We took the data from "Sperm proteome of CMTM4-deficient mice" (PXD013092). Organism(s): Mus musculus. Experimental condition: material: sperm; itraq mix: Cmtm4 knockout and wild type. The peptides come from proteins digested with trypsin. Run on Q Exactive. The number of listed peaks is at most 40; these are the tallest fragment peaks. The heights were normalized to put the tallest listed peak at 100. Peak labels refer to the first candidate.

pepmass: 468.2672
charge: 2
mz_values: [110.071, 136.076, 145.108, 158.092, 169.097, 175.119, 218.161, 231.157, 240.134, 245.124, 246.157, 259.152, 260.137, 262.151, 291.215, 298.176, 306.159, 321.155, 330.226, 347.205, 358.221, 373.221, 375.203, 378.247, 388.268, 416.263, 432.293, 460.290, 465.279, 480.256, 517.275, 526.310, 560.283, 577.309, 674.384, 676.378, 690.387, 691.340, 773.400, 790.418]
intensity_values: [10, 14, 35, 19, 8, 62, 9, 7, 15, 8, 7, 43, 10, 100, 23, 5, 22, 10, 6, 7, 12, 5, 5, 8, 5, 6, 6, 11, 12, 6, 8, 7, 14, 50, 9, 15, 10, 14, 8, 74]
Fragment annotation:
y1+: 175.119
y2+: 262.151
b1+: 246.157
b2+: 347.205
b3+: 460.290
b5+: 674.384
y1-NH3+: 158.092
y2-NH3+: 245.124
a1+: 218.161
a3+: 432.293
cleaved tag: 145.108
Hits: {"[iTRAQ4plex]-TTLVDSR": 0.80, "[iTRAQ4plex]-NVPAAYR with an M+1 precursor": 0.10}
Neutral mass: 934.520 Da